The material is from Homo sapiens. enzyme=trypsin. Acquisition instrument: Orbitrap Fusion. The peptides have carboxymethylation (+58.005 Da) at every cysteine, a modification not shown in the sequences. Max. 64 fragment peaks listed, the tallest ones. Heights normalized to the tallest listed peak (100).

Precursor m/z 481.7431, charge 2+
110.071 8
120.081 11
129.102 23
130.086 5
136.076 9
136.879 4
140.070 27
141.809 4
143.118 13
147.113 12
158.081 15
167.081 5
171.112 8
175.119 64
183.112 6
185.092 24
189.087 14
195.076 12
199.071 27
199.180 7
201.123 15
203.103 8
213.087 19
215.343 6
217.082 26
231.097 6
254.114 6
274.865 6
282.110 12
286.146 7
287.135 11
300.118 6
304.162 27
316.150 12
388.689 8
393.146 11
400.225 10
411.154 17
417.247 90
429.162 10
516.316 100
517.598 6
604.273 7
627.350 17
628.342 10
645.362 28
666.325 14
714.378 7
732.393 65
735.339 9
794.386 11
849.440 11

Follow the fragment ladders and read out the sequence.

The precursor is at m/z 481.7431, its charge is 2+, and its neutral mass is 961.472 Da.

Series: y; read from: C-terminus; start: water plus a proton (19.018):
y1 175.119: +156.101 = R
y2 304.162: +129.043 = E
y3 417.247: +113.085 = L/I
y4 516.316: +99.069 = V
y5 645.362: +129.046 = E
y6 732.393: +87.031 = S
Remainder from the last y ion to MH+: 230.09 = maybe E + T; order not shown

From these steps alone: [gap 230.09]SEVLER. I and L are not distinguished.

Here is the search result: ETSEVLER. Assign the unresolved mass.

230.09 Da is ET, whose residues add up to 230.090.
Calculated mass 961.472 Da; observed 961.472 Da.

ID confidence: 99%
Marked peaks:
175.12: y1
189.09: internal TS
199.07: internal SE-H2O
203.10: a2
213.09: b2-H2O
217.08: internal SE
231.10: b2
287.14: y2-NH3
300.12: b3-H2O
304.16: y2
316.15: internal SEV
400.23: y3-NH3
417.25: y3
429.16: b4-H2O
516.32: y4
627.35: y5-H2O
645.36: y5
714.38: y6-H2O
732.39: y6